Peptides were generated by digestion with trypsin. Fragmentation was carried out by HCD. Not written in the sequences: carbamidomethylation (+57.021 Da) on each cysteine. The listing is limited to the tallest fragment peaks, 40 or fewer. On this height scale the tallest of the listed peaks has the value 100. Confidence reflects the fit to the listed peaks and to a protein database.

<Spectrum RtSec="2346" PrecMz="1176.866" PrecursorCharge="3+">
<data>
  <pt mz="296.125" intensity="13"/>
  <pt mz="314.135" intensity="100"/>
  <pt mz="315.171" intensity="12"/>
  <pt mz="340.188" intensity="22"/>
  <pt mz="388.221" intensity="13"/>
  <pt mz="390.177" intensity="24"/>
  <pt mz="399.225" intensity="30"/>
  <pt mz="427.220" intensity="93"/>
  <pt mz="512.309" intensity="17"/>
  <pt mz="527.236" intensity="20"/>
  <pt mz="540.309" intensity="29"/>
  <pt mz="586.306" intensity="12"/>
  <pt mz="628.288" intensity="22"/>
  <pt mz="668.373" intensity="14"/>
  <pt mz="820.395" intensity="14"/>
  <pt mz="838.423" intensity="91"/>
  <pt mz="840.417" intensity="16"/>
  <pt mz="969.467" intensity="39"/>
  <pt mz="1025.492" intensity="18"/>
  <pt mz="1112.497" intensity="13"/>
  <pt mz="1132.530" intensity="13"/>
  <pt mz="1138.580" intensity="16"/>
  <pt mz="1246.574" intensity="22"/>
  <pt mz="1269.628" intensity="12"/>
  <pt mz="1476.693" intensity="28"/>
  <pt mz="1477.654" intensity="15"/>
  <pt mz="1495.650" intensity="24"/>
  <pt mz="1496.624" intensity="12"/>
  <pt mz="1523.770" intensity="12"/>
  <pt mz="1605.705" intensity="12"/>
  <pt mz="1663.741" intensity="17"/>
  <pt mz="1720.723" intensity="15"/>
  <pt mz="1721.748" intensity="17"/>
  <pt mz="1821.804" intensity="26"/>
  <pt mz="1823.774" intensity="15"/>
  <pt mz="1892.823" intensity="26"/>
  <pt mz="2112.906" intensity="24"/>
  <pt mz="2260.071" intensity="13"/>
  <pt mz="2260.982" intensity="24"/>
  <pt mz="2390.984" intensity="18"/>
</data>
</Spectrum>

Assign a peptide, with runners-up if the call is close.
SPELIGAGDQGIMFGYATDETENYMPLTHHYA (0.99)

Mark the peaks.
[(314.135, "b3"), (427.220, "b4"), (838.423, "y7"), (969.467, "y8"), (399.225, "a4"), (540.309, "b5"), (1821.804, "y15"), (1892.823, "y16"), (390.177, "y3"), (2112.906, "y18"), (628.288, "y5"), (1246.574, "y10"), (340.188, "int(PEL)"), (527.236, "y4"), (2390.984, "y20"), (1025.492, "b11"), (512.309, "a5"), (1663.741, "y30-18^2+"), (1138.580, "b12"), (840.417, "b9"), (1720.723, "y14"), (668.373, "b7"), (1132.530, "y9"), (296.125, "b3-18"), (1605.705, "y13"), (1269.628, "b13")]

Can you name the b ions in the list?
b3, b4, b5, b7, b9, b11, b12 and b13.

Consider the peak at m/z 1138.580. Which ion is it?
The peak at m/z 1138.580 belongs to b12, i.e. the first 12 residues (SPELIGAGDQGI), charge 1+.